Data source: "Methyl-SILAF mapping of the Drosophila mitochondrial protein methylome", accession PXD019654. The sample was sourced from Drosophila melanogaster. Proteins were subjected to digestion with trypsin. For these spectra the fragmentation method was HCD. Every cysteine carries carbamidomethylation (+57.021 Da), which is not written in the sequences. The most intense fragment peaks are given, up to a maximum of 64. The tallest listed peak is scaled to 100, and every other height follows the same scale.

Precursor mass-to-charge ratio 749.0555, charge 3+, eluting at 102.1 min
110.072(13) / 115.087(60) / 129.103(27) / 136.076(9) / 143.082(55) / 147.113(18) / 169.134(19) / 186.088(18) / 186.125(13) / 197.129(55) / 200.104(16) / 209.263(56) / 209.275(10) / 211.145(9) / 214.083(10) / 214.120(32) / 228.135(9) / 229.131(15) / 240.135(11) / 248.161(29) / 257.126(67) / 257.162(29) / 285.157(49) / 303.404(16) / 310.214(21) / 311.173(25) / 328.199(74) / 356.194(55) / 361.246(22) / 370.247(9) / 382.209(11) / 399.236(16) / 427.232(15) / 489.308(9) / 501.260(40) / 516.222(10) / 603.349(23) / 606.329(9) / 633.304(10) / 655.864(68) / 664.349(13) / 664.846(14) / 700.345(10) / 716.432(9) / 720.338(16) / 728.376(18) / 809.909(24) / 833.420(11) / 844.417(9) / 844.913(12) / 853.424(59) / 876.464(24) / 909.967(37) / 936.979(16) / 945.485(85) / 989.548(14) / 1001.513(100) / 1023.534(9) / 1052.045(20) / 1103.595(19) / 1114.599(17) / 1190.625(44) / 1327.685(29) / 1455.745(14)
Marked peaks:
y1 +K	147.113
y2 +T	248.161
y3 +L	361.246
y4 +Q	489.308
y5 +N	603.349
y6 +I	716.432
y7 +C	876.464
y8 +L	989.548
y9 +N	1103.595
y10 +S	1190.625
y11 +H	1327.685
y11^2+	664.349
y13 +GA	1455.745
y13^2+	728.376
y14^2+ +Y	809.909
y15^2+ +S	853.424
y16^2+ +L	909.967
y17^2+ +A	945.485
y19^2+ +GV	1023.534
y20^2+ +G	1052.045
b2 +AA	143.082
b3 +G	200.104
b4 +G	257.126
b5 +V	356.194
b6 +A	427.232
y1-H2O	129.103
y15-H2O^2+	844.417
y15-NH3^2+	844.913
y17-NH3^2+	936.979
a2	115.087
a4	229.131
a5	328.199
a6	399.236
AGG internal	186.088
GGV internal	214.120
NL internal	228.135
AGGV internal	285.157
immonium H	110.072
immonium Y	136.076
y11^2+ iso1	664.846
Proposed peptide: AAGGVALSYGAHSNLCINQLTK
How sure: high, 99%
Other candidates: n/a
PTMs: only the fixed ones | Chemical formula: C96H157N29O31S | Calculated mass: 2244.1321 Da | Precursor mass error: +5.6 ppm | Matched intensity: 65% | Bonds covered: 19 of 21 | From protein: Isovaleryl-CoA dehydrogenase, mitochondrial (Ivd, Q9VSL9) | Neutral mass: 2244.145 Da